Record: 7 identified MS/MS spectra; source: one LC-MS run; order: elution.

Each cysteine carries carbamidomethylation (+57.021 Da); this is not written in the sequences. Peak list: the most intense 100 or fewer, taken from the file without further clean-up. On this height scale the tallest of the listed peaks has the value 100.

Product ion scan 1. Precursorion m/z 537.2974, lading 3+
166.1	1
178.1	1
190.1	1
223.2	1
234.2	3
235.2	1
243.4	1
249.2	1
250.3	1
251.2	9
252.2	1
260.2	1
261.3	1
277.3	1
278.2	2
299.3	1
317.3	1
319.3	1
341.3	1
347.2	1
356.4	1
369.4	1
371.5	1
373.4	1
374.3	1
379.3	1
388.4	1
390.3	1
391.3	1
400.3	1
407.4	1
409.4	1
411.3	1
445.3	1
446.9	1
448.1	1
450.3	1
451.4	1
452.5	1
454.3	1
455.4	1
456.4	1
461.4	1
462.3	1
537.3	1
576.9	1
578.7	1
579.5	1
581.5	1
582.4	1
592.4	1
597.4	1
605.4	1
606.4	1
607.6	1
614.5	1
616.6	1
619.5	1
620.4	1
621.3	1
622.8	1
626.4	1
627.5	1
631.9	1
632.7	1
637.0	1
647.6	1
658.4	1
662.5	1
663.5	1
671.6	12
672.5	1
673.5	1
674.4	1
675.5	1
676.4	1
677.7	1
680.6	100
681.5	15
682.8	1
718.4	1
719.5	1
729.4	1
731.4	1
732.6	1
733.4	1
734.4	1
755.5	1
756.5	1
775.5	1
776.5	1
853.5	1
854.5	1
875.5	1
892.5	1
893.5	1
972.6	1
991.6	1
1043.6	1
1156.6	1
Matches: {"IHPTAVVHETAHLGK": "90%"}
Neutral mass: 1608.870 Da
Stretches of unproven order: I1-H2, P3-K15
Peak identities: 680.6 y_13++, 671.6 y_13-H2O++, 251.2 b_2, 234.2 b_2-NH3

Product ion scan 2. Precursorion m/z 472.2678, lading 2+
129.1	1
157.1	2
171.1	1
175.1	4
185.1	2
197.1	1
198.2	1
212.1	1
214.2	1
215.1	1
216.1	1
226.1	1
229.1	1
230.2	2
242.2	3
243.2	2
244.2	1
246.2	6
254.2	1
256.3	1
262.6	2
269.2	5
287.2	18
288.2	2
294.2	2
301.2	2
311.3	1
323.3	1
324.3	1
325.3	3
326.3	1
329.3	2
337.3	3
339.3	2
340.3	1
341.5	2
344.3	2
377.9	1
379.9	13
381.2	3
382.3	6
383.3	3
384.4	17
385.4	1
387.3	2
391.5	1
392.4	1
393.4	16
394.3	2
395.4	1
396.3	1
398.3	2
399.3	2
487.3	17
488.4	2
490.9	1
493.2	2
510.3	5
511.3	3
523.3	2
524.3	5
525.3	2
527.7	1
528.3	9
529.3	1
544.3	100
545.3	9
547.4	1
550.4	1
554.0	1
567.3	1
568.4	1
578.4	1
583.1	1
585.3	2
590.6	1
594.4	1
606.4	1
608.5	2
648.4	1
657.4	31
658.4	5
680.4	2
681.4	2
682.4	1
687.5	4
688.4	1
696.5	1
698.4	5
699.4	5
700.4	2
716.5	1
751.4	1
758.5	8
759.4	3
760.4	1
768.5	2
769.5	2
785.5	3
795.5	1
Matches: {"ASQLGAGLAR": "99%"}
Neutral mass: 942.521 Da
Stretches of unproven order: A1-S2
Peak identities: 544.3 y_6, 657.4 y_7, 287.2 b_3, 487.3 y_5, 393.4 y_8++, 545.3 y_6 isotope, 528.3 b_6, 246.2 y_2, 382.3 b_4-H2O, 269.2 b_3-H2O, 698.4 b_8, 510.3 b_6-H2O, 658.4 y_7 isotope, 175.1 y_1, 785.5 y_8, 585.3 b_7, 329.3 y_7++, 399.3 y_4-NH3, 768.5 y_8-NH3, 488.4 y_5 isotope, 529.3 b_6 isotope

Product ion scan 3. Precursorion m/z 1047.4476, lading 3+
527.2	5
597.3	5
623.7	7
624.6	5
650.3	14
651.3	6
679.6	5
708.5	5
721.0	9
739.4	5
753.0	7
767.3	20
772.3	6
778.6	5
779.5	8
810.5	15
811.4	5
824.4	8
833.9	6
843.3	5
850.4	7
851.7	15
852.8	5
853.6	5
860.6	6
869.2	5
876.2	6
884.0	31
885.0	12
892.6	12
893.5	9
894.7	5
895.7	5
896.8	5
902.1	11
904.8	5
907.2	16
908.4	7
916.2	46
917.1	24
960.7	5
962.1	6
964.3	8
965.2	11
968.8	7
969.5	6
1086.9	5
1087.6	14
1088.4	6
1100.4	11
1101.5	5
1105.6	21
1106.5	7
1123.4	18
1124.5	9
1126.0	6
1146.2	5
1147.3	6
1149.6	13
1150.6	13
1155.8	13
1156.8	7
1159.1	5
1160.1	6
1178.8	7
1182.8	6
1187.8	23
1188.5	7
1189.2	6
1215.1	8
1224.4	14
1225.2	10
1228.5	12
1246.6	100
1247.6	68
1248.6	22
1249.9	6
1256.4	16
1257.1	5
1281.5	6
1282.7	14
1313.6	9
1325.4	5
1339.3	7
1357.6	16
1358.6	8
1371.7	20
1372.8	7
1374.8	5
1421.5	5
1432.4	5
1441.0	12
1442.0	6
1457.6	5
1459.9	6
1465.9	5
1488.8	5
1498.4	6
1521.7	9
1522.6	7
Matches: {"SAAAVDDHGPTTPHM[Oxidation]DM[Oxidation]QPPTTAEASTEDK": "99%"}
Neutral mass: 3139.321 Da
Stretches of unproven order: S1-D6, P10-T12, P13-H14, M15-D16, P20-T22, S26-K30
Peak identities: 1246.6 y_12, 1247.6 y_12 isotope, 884.0 b_17++, 1187.8 y_22++, 767.3 b_8, 1123.4 b_12, 1357.6 b_14, 1256.4 y_23++, 810.5 b_16++, 650.3 y_6, 1149.6 y_11, 892.6 y_16++, 1228.5 y_12-H2O, 1313.6 y_24++, 1521.7 y_14, 1124.5 b_12 isotope, 824.4 b_9, 1358.6 b_14 isotope, 779.5 y_7, 850.4 y_8, 1522.6 y_14 isotope, 651.3 y_6 isotope, 1281.5 b_25++, 1159.1 y_21++

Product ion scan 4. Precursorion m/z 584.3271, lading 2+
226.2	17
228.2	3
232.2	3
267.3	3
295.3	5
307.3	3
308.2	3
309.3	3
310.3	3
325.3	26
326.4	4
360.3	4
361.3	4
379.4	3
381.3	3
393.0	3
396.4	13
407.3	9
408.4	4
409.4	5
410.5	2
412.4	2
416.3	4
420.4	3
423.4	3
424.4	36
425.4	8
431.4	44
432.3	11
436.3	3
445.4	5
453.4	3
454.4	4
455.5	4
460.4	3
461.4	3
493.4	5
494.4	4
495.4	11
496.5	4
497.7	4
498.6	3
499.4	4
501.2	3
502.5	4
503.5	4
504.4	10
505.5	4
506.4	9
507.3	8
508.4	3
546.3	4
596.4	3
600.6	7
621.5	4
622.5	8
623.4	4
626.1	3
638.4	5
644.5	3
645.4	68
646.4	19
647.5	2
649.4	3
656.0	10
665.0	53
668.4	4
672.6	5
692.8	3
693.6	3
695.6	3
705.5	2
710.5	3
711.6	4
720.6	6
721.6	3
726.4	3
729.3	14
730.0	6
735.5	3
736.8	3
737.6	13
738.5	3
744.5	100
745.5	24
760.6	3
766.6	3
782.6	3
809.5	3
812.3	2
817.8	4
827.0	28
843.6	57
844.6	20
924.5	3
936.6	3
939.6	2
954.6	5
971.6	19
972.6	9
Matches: {"VPQVVVDAQGR": "99%"}
Neutral mass: 1166.640 Da
Stretches of unproven order: V1-P2, G10-R11
Peak identities: 744.5 y_7, 645.4 y_6, 843.6 y_8, 431.4 y_4, 424.4 b_4, 325.3 b_3, 745.5 y_7 isotope, 844.6 y_8 isotope, 971.6 y_9, 646.4 y_6 isotope, 396.4 a_4, 737.6 b_7, 495.4 a_5, 432.3 y_4 isotope, 972.6 y_9 isotope, 506.4 b_5-NH3, 407.3 b_4-NH3, 622.5 b_6, 425.4 b_4 isotope, 954.6 y_9-NH3, 360.3 y_3, 546.3 y_5, 623.4 b_6 isotope, 308.2 b_3-NH3, 738.5 b_7 isotope, 307.3 b_3-H2O, 936.6 b_9, 232.2 y_2

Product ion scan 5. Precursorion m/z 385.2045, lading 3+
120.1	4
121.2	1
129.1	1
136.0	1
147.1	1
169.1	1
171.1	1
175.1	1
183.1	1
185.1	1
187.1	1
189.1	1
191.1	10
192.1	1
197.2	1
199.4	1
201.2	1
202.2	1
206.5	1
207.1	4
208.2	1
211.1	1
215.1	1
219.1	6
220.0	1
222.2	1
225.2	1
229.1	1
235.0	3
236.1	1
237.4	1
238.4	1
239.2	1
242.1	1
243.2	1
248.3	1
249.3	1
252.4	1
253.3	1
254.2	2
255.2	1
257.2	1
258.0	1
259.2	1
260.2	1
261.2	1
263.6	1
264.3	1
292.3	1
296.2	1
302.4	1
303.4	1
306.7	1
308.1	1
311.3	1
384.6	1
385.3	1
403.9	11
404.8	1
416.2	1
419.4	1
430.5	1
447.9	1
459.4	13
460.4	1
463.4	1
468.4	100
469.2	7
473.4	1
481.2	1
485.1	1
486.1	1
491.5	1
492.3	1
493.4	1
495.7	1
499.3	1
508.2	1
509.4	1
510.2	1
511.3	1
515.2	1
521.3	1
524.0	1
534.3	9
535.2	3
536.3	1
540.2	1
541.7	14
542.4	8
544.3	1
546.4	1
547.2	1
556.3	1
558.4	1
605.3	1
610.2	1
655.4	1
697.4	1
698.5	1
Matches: {"AFEFDQLRK": "90%"}
Neutral mass: 1152.592 Da
Stretches of unproven order: F4-K9
Peak identities: 468.4 y_7++, 541.7 y_8++, 459.4 y_7-H2O++, 403.9 y_6++, 191.1 a_2, 219.1 b_2, 120.1 F immonium

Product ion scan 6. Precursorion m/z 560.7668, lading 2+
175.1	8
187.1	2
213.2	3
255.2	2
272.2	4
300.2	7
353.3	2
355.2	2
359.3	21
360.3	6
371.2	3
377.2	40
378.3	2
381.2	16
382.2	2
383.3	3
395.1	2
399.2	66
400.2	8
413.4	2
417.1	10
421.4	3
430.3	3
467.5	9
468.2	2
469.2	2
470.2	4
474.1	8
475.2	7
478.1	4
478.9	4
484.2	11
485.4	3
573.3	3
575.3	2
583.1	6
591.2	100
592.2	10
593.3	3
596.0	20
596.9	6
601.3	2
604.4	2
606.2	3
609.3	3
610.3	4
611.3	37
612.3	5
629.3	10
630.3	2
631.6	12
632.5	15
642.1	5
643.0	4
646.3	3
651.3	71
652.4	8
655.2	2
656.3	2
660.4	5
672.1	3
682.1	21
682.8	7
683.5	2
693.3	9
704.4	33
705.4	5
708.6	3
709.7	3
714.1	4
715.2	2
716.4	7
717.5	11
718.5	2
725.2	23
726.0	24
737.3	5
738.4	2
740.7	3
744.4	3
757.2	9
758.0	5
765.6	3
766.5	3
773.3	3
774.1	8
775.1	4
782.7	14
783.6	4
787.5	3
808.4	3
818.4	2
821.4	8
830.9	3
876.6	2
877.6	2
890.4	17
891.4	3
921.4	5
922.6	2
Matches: {"ETWLVDSDR": "99%"}
Neutral mass: 1119.519 Da
Stretches of unproven order: E1-T2, S7-D8
Peak identities: 591.2 y_5, 399.2 b_3-H2O, 377.2 y_3, 611.3 b_5-H2O, 704.4 y_6, 359.3 y_3-H2O, 890.4 y_7, 629.3 b_5, 417.1 b_3, 592.2 y_5 isotope, 400.2 b_3-H2O isotope, 175.1 y_1, 360.3 y_3-H2O isotope, 705.4 y_6 isotope, 612.3 b_5-H2O isotope, 891.4 y_7 isotope, 744.4 b_6, 573.3 y_5-H2O, 213.2 b_2-H2O, 378.3 y_3 isotope, 630.3 b_5 isotope

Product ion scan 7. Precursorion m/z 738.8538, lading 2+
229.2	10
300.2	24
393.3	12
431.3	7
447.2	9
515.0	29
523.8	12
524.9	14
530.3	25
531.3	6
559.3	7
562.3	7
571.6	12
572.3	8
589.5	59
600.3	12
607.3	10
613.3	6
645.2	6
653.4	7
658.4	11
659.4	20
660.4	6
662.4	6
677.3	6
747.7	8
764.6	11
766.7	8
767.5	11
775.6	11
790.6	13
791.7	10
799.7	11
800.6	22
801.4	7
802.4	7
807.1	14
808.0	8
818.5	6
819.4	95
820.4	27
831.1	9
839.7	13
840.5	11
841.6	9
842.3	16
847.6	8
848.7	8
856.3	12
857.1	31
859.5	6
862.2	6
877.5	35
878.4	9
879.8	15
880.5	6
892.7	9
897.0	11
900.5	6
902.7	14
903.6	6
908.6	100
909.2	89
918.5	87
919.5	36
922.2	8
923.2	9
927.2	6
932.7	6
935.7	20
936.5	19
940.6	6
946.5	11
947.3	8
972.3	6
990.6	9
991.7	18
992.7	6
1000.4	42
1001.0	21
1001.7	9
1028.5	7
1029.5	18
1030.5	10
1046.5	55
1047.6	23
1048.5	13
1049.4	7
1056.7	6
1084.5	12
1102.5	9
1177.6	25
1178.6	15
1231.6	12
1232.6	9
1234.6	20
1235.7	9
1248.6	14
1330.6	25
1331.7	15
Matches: {"DLAMQVCEHFVK": "99%"}
Neutral mass: 1475.693 Da
Stretches of unproven order: D1-L2
Peak identities: 819.4 y_6, 918.5 y_7, 589.5 y_9++, 1046.5 y_8, 919.5 y_7 isotope, 820.4 y_6 isotope, 530.3 y_4, 1330.6 b_11, 1177.6 y_9, 300.2 b_3, 1047.6 y_8 isotope, 659.4 y_5, 1029.5 y_8-NH3, 1178.6 y_9 isotope, 1331.7 b_11 isotope, 1248.6 y_10, 393.3 y_3, 523.8 y_8++, 1084.5 b_9, 1231.6 b_10, 658.4 b_6, 1030.5 y_8-NH3 isotope, 229.2 b_2 or y_2-NH3, 1232.6 b_10 isotope, 802.4 y_6-NH3, 559.3 b_5, 431.3 b_4, 1028.5 y_8-H2O, 900.5 y_7-H2O, 818.5 b_7, 660.4 y_5 isotope

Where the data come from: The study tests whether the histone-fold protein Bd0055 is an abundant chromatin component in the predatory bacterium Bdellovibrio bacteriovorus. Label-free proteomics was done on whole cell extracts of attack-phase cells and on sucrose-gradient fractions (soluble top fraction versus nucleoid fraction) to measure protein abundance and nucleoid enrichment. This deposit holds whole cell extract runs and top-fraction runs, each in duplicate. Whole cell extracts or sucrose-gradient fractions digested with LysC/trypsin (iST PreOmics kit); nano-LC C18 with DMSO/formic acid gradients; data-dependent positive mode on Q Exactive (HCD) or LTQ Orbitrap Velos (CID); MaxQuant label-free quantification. Sample details: organism: Bdellovibrio bacteriovorus; material: cells; extract: sucrose gradient top fraction (soluble cytosolic proteins); method: LTQ Orbitrap Velos, CID, 120 min stepped gradient. The proteins underwent trypsin digestion. Fragmentation used: CID. Expect fragment mass errors of up to 0.5 m/z.